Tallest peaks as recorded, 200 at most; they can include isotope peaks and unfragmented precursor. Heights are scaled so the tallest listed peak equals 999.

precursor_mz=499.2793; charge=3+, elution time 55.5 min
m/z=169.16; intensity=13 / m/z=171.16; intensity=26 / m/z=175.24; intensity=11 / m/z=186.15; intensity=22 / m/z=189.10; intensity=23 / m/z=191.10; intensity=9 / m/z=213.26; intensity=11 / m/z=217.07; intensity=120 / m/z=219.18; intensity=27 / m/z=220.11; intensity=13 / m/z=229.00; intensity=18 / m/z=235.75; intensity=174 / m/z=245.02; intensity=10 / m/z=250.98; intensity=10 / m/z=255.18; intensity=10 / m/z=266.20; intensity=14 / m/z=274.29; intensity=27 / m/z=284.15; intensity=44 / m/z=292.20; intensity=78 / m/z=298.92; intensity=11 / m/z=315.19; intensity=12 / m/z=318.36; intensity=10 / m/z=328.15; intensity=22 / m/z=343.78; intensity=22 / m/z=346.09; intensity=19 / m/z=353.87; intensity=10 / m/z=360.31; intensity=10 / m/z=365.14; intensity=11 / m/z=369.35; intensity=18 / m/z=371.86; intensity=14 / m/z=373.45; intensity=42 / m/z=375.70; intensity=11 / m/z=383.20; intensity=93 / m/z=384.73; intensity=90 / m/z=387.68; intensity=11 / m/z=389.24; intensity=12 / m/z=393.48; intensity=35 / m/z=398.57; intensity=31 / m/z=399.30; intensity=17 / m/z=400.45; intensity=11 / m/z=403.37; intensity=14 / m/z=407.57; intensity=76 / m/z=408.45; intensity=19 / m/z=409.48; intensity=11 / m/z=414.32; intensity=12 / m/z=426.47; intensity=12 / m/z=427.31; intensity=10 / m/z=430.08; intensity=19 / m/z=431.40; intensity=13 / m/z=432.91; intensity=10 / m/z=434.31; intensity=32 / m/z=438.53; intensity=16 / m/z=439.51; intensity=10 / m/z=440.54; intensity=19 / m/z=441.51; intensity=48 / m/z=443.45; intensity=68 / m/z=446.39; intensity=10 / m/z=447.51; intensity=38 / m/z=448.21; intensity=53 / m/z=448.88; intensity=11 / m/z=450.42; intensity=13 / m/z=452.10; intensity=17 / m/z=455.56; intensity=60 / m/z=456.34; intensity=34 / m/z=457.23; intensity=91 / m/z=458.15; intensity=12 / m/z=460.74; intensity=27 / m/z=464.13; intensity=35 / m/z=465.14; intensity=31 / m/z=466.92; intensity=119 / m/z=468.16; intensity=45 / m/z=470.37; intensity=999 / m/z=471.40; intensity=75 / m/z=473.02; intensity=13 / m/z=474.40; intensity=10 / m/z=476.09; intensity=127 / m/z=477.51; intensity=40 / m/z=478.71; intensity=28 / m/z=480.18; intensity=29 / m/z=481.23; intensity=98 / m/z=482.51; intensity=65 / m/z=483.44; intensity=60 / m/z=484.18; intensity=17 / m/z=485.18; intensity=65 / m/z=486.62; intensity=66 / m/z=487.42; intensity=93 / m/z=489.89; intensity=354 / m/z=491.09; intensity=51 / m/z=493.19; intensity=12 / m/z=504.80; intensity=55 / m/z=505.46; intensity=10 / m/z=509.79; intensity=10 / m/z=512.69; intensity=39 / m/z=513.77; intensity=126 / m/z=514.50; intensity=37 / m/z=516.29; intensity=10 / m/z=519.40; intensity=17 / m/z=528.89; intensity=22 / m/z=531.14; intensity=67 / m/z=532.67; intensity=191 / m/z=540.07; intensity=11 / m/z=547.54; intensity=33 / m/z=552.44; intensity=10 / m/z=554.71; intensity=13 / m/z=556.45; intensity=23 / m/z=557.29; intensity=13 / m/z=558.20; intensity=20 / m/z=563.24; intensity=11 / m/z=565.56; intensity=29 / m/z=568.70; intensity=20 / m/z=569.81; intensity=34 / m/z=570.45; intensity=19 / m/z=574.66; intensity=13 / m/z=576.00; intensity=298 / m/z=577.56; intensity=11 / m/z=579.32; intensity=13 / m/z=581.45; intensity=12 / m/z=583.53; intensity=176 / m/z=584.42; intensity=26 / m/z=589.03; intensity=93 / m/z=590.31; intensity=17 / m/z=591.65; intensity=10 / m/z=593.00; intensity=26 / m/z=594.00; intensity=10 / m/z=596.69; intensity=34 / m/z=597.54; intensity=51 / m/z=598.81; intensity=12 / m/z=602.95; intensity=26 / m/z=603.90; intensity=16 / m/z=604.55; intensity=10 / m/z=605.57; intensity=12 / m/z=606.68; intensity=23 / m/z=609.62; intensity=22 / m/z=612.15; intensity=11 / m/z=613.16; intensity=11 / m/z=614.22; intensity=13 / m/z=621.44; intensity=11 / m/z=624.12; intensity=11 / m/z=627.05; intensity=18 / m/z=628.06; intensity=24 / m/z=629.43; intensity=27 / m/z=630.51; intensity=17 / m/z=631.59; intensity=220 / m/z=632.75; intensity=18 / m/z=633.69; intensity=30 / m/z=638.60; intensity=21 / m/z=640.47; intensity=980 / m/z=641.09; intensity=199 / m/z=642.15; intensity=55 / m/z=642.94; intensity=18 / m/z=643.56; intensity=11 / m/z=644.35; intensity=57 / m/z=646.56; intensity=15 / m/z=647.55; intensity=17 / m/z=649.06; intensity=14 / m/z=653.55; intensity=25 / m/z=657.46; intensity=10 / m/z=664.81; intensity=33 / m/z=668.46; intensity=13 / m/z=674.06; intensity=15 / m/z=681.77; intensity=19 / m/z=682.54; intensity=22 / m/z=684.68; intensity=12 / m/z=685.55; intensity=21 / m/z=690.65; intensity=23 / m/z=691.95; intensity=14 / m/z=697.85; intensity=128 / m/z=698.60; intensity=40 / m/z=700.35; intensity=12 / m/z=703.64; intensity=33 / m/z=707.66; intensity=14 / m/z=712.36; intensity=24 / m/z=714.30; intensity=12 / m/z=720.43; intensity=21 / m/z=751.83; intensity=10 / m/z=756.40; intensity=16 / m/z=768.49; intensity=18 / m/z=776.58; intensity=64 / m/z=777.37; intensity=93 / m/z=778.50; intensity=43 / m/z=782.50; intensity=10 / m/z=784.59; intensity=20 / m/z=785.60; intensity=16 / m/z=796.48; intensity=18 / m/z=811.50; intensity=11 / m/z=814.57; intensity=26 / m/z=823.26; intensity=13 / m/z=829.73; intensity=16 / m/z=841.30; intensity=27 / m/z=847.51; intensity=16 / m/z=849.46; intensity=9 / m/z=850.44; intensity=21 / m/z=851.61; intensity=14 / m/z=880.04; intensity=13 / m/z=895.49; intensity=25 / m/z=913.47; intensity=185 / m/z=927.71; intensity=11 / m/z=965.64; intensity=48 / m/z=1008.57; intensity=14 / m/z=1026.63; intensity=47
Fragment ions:
274.29 → y_2 +VR
470.37 → y_4 +PV
235.75 → y_4²⁺
583.53 → y_5 +L
682.54 → y_6 +V
965.64 → y_8 +PW
576.00 → y_10²⁺ +GK
640.47 → y_11²⁺ +E
697.85 → y_12²⁺ +D
217.07 → b_2 +TD
913.47 → b_8
457.23 → b_8²⁺
1026.63 → b_9 +L
513.77 → b_9²⁺
631.59 → y_11-H2O²⁺
189.10 → a_2
471.40 → y_4 iso1
584.42 → y_5 iso1
Top hit: TDEGKPWVLPVVR
Probability: 0.99
Modifications: none
Molecular formula: C69H110N18O19
Monoisotopic mass: 1494.8195 Da
Mass error: -2.3 ppm
Matched intensity: 41%
Cleavages seen: 8 of 12
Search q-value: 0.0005
Residues whose order the peaks leave open: G4-K5, P6-W7, P10-V11, V12-R13

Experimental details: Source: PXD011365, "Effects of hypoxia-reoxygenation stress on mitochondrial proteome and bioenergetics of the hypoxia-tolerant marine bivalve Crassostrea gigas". Source species: Magallana gigas. Proteins were cut into peptides with trypsin. Acquired with CID fragmentation. Fragment tolerance: 0.5 m/z.